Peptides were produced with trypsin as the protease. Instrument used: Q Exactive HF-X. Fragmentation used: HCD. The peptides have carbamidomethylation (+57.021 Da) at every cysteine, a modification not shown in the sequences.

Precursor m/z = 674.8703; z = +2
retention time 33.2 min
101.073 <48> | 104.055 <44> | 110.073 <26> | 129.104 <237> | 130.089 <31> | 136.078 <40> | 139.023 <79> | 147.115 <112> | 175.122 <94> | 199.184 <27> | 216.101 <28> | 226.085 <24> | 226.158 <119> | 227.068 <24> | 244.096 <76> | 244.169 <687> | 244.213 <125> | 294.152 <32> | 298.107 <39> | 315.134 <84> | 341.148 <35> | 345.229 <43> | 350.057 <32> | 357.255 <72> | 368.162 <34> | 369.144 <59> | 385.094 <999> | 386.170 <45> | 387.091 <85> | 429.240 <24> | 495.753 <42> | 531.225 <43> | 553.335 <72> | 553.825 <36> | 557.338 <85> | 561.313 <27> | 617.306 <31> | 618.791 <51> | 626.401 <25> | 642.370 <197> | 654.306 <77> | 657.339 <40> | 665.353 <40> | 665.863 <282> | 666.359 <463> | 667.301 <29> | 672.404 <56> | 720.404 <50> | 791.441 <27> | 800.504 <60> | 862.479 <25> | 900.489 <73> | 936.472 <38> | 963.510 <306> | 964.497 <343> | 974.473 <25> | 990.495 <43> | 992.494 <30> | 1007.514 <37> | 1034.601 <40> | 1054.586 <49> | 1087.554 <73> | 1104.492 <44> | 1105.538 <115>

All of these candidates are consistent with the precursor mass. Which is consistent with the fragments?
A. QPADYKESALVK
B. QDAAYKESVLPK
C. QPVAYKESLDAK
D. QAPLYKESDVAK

Candidate B, QDAAYKESVLPK. The number of matched b and y ions is 1 for A, 8 for B, 1 for C and 1 for D.

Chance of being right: 99%
Fragment matches:
y2 244.169
precursor-NH3^2 666.359
precursor-H2O^2 665.863
y1-H2O 129.104
y2-H2O 226.158
y1 147.115
b3 315.134
b2 244.096
b10-H2O 1087.554
y3 357.255
y7 800.504
b4-NH3 369.144
y6 672.404
a1 101.073
b4 386.170
b5-H2O 531.225
imm(Y) 136.078
y9 1034.601
b3-NH3 298.107
b4-H2O 368.162
y1-NH3 130.089
a2 216.101
b9-H2O 974.473
b2-H2O 226.085
internal-ESVL 429.240
b2-NH3 227.068